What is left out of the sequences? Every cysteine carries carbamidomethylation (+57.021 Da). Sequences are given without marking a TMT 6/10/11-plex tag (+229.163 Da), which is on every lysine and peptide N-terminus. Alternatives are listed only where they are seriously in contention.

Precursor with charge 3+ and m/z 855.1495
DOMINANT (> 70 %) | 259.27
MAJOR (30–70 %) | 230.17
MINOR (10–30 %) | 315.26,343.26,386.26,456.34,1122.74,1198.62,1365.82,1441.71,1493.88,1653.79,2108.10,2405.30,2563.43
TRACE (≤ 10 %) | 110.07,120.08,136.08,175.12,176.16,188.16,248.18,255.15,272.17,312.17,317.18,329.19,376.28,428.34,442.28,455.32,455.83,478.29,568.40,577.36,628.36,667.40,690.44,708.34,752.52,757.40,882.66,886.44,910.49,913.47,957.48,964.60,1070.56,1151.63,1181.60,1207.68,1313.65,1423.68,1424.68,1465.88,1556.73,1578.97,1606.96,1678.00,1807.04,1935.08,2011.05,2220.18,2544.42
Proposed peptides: {"LLPKPDQDQLAEEWIGPR": "secure"}
Modified residues: only the fixed ones
Molecular formula: C111[13C]8H189N27[15N]2O33
Monoisotopic mass: 2562.4212 Da
Precursor mass error: +2.1 ppm
Intensity explained: 62%
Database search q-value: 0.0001
Taxon: Bacillus subtilis
Observed mass: 2562.427 Da
Residues whose order the peaks leave open: none
Explained peaks: 175.12 (y1) | 230.17 (intact tag) | 255.15 (y2-17) | 272.17 (y2) | 312.17 (y3-17) | 315.26 (a1) | 329.19 (y3) | 343.26 (b1) | 428.34 (a2) | 442.28 (y4) | 455.32 (internal PK) | 455.83 (b4^2) | 456.34 (b2) | 568.40 (internal LPK) | 628.36 (y5) | 667.40 (internal PKPD) | 757.40 (y6) | 886.44 (y7) | 910.49 (internal PKPDQD) | 957.48 (y8) | 1070.56 (y9) | 1122.74 (b6) | 1181.60 (y10-17) | 1198.62 (y10) | 1313.65 (y11) | 1365.82 (b8) | 1424.68 (y12-17) | 1441.71 (y12) | 1465.88 (a9) | 1493.88 (b9) | 1556.73 (y13) | 1578.97 (a10) | 1606.96 (b10) | 1653.79 (y14) | 1678.00 (b11) | 1807.04 (b12) | 2011.05 (y15) | 2108.10 (y16) | 2563.43 (p)

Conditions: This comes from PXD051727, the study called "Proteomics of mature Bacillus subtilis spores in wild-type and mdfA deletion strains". Sample species: Bacillus subtilis PY79. Sample conditions: strain: PY79; material: mature spores; extract: high pH reversed-phase peptide fraction; fraction: 5. Proteins were subjected to digestion with trypsin. The instrument in this experiment was Orbitrap Fusion.